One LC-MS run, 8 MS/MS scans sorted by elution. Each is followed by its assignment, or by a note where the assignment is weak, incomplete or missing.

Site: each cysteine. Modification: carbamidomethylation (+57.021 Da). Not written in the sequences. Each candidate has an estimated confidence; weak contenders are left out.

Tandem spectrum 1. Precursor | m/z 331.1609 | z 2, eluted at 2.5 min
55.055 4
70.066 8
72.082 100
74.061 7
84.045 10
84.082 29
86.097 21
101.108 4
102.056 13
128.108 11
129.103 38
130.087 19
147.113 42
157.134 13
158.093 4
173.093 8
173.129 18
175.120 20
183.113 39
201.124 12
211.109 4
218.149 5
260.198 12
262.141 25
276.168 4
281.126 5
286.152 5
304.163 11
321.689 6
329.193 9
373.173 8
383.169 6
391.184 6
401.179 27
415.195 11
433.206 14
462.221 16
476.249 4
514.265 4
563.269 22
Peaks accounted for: none made
ID: no peptide assigned

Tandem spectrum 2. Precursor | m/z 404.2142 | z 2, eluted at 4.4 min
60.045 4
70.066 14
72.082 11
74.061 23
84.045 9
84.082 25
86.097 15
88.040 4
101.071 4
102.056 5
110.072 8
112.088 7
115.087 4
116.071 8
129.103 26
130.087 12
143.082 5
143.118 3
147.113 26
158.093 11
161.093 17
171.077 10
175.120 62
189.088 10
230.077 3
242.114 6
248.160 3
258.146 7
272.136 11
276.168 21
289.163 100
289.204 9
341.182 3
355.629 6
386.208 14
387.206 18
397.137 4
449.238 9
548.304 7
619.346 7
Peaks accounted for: 129.103 y1-H2O, 147.113 y1, 84.082 K-NH3 immonium, 74.061 a1, 161.093 a2, 130.087 y1-NH3, 72.082 V immonium, 189.088 b2, 171.077 b2-H2O, 449.238 y4, 258.146 int. SAV, 548.304 y5, 619.346 y6, 242.114 b3-H2O, 60.045 S immonium, 341.182 b4-H2O, 248.160 y2
ID: TSAVSNTK
Confidence in the match: fairly high
Competing matches: none

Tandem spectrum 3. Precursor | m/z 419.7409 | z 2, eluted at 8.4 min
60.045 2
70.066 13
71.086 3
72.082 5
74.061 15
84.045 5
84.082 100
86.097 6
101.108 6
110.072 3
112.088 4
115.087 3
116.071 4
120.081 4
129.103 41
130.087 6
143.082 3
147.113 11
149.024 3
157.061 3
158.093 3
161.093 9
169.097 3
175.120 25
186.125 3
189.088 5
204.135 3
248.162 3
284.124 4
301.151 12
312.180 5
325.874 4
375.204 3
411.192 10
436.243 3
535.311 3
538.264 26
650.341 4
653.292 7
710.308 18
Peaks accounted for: none made
ID: unassigned

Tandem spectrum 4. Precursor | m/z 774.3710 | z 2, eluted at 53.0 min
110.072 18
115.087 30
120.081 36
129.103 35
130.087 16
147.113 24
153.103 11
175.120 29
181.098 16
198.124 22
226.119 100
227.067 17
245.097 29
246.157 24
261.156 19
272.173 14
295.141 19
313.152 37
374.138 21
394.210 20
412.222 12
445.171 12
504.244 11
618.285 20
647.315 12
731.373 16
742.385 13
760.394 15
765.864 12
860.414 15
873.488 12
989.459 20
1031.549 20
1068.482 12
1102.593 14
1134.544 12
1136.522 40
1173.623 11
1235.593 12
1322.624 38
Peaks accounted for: none made
ID: unknown

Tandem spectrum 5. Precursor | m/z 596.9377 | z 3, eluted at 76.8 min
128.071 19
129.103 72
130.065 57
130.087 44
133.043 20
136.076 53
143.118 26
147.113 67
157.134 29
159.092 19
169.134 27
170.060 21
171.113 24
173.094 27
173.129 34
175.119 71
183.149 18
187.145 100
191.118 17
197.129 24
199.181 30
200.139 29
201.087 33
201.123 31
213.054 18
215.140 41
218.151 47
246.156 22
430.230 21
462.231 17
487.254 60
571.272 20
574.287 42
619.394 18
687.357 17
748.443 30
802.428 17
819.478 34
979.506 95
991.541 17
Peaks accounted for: none made
ID: no reliable match

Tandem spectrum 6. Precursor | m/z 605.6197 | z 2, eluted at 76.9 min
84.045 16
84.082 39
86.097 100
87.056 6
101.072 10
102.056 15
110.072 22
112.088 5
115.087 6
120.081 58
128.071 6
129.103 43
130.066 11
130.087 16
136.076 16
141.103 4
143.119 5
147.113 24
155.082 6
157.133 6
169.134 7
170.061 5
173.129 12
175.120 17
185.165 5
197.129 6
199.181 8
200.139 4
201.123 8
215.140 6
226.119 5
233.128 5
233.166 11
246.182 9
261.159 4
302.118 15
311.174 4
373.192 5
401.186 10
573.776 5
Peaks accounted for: none made
ID: unassigned

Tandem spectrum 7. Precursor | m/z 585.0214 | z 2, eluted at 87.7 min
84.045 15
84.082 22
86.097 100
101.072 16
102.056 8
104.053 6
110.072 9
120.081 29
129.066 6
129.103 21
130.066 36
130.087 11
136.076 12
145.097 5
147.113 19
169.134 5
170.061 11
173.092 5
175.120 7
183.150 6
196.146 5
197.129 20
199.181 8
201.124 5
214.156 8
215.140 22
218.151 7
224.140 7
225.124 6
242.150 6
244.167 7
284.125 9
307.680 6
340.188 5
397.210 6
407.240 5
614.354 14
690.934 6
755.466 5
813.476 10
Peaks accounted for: none made
ID: no reliable match

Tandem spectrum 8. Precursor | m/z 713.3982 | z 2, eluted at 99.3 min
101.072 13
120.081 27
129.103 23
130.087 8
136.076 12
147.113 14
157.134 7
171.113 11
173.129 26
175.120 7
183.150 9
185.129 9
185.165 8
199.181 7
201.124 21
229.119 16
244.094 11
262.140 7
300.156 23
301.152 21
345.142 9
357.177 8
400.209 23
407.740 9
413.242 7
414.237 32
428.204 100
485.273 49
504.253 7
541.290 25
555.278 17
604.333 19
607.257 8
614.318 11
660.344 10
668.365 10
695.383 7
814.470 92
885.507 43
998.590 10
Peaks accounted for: none made
ID: unassigned

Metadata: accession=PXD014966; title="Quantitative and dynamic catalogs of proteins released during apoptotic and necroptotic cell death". The sample analysed here came from Homo sapiens. The study maps proteins released by human myeloid cells undergoing TNF-induced apoptosis or necroptosis using label-free proteomics in time-course experiments. These runs are total proteomes of cells treated with vehicle, a caspase inhibitor, or TNF plus a SMAC mimetic for 1 to 7 hours. Proteolysis: trypsin. Fragmentation was carried out by HCD.